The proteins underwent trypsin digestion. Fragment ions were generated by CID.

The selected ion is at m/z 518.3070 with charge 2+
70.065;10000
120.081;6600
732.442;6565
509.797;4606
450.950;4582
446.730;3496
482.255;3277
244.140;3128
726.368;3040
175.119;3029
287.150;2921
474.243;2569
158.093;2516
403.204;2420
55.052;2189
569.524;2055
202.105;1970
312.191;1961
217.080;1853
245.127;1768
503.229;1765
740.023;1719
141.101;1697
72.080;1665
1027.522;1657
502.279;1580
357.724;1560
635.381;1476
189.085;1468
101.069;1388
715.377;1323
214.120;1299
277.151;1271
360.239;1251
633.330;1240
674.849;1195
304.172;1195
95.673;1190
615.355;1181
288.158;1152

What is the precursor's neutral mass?
Applying (m/z − 1.00728) × 2 yields 1034.599 Da.

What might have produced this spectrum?
FRPTLVFR (0.99)

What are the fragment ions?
[(70.065, "imm. P"), (72.080, "imm. V"), (120.081, "imm. F"), (158.093, "y1-NH3"), (175.119, "y1"), (287.150, "b2-NH3"), (304.172, "b2"), (312.191, "internal PTL"), (357.724, "b6²⁺"), (502.279, "b4"), (509.797, "prec-NH3²⁺"), (615.355, "b5"), (635.381, "y5"), (732.442, "y6")]